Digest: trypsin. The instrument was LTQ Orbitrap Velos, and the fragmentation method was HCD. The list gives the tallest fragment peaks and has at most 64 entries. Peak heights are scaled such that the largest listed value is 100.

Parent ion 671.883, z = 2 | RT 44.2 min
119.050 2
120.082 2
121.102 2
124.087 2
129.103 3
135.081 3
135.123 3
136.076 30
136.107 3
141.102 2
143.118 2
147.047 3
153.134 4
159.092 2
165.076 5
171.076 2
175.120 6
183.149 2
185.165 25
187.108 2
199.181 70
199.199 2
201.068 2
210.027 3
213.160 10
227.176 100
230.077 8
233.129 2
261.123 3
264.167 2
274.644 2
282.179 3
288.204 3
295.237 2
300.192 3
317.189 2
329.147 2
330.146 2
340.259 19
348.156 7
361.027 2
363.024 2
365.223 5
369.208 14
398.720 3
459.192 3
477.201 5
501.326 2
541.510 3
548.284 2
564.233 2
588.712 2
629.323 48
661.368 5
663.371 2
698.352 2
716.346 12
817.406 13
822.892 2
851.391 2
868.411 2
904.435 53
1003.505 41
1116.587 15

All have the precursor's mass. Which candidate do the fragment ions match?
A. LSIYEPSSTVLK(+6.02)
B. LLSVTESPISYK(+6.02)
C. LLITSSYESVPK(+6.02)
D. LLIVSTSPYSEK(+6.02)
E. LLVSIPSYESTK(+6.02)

D. Matches among the b and y ions: 1 for A, 3 for B, 5 for C, 10 for D and 4 for E.

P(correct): 99%
Peaks accounted for: 227.176 is b2 | 199.181 is a2 | 904.435 is y8 | 629.323 is y5 | 1003.505 is y9 | 136.076 is Imm-Y | 185.165 is internal-IV-CO | 340.259 is b3 | 1116.587 is y10 | 369.208 is y3 | 817.406 is y7 | 213.160 is internal-IV | 348.156 is internal-SPY | 477.201 is internal-PYSE | 153.134 is y1 | 282.179 is y2 | 261.123 is internal-PY | 300.192 is internal-IVS | 136.107 is y1-NH3 | 135.123 is y1-H2O | 264.167 is y2-H2O | 663.371 is p-NH3²⁺ | 698.352 is y6-H2O | 330.146 is internal-SPY-H2O | 233.129 is internal-PY-CO | 187.108 is internal-VS